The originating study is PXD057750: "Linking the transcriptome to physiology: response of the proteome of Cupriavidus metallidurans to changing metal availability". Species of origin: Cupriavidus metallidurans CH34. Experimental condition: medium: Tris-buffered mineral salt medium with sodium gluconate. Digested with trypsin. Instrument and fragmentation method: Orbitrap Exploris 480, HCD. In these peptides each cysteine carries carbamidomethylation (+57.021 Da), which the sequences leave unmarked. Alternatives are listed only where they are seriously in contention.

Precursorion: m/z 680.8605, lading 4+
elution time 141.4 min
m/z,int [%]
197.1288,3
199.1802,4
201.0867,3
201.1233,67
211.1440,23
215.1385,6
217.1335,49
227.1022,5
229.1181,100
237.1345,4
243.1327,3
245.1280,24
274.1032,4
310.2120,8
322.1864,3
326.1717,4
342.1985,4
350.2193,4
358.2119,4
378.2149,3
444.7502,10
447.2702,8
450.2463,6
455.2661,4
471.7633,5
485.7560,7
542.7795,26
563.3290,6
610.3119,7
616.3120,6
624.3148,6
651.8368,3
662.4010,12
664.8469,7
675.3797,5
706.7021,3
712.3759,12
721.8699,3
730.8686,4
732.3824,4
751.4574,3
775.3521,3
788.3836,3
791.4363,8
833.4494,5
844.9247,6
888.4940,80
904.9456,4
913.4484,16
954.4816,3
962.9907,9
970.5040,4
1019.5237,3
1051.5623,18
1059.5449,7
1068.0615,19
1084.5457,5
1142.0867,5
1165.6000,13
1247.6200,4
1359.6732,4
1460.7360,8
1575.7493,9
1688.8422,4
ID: VELPFPLVHIDTGHNYPEVIQFR [confident, 99%]
Modifications: none; Chemical formula: C128H190N32O34; Monoisotopic mass: 2719.4122 Da; Mass error: +0.2 ppm; Bonds covered: 19 of 22; Protein: Sulfate adenylyltransferase subunit 2 (cysD, Q1LJJ0); Neutral mass: 2719.413 Da; Residues whose order the peaks leave open: V1-E2, P4-F5, F22-R23
Annotated peaks: b2 = 229.1181; y7 = 888.4940; a2 = 201.1233; internal-PF-CO = 217.1335; internal-PF = 245.1280; internal-LP = 211.1440; y18^2 = 1068.0615; y8 = 1051.5623; y15^2 = 913.4484; y9 = 1165.6000; y18^3 = 712.3759; y5 = 662.4010; y7^2 = 444.7502; y16^2 = 962.9907; y13 = 1575.7493; internal-PLV = 310.2120; y12 = 1460.7360; y6 = 791.4363; internal-PLVH = 447.2702; y18-NH3^2 = 1059.5449; internal-EL-CO = 215.1385; y4 = 563.3290; y14^2 = 844.9247; y3 = 450.2463; internal-PLVHID = 675.3797; internal-PE = 227.1022; b3 = 342.1985; y11 = 1359.6732; internal-VH = 237.1345; y14 = 1688.8422; internal-LVH = 350.2193; internal-LPF = 358.2119; internal-PEV = 326.1717; internal-LPFP = 455.2661; y15-NH3^2 = 904.9456; y12^2 = 730.8686; internal-DTG = 274.1032; y2 = 322.1864; y16-NH3^2 = 954.4816; y13^2 = 788.3836; y17^2 = 1019.5237; y10^2 = 651.8368; y12-H2O^2 = 721.8699; internal-EL = 243.1327